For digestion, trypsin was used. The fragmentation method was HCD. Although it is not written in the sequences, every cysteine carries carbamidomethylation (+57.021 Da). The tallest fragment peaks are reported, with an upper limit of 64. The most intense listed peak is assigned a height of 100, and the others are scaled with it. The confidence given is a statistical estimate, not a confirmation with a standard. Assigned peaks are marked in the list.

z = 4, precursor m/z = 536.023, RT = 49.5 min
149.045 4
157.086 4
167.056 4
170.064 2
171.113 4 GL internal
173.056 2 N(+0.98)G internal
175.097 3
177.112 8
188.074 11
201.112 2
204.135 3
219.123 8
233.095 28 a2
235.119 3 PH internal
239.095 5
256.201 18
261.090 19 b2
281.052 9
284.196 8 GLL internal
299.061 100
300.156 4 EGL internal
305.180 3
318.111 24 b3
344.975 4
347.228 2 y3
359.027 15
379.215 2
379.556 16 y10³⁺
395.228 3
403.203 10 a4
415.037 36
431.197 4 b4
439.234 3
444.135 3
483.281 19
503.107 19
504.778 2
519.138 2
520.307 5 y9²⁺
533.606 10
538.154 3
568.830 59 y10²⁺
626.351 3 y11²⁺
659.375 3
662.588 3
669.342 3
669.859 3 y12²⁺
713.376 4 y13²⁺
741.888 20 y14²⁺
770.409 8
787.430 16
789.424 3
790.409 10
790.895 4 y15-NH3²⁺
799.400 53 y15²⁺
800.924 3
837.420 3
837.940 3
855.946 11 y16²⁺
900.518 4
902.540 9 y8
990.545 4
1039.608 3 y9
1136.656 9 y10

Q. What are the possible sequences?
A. MEGLLN(+0.98)GSSDPHQSRLASIK (secure)

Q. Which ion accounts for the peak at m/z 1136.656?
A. m/z 1136.656 = y10; the last 10 residues (PHQSRLASIK), charge 1+.

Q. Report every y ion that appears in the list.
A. y3, y8, y9, y10, y11, y12, y13, y14, y15 and y16.

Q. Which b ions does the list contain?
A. b2, b3 and b4.

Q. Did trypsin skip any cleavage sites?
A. The count is 1, after R15.